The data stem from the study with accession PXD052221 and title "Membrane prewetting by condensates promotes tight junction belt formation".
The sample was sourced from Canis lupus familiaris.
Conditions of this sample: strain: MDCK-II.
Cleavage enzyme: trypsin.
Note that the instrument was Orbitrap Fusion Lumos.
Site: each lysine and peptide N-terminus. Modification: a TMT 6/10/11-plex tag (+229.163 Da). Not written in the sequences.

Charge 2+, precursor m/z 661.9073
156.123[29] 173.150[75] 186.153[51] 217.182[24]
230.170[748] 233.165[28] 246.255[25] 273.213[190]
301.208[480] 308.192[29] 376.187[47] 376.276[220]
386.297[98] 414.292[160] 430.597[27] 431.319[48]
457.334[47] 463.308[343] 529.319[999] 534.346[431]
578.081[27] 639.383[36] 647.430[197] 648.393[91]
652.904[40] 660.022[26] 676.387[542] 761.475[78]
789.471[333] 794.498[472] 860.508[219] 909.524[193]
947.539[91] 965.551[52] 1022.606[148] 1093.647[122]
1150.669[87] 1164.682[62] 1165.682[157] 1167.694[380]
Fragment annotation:
376.28 → y1
463.31 → y2
534.35 → y3
647.43 → y4
794.50 → y5
909.52 → y6
1022.61 → y7
301.21 → b1
414.29 → b2
529.32 → b3
676.39 → b4
789.47 → b5
860.51 → b6
947.54 → b7
273.21 → a1
386.30 → a2
648.39 → a4
761.48 → a5
652.90 → prec-H2O^2+
376.19 → int LDF
230.17 → cleaved tag
Peptide candidates: {"ALDFIASK": "very high, 99%"}
Mods: only the fixed ones | Theoretical neutral mass: 1321.8011 Da | Precursor error: -0.8 ppm | Matched intensity: 82% | Bond coverage: 7 of 7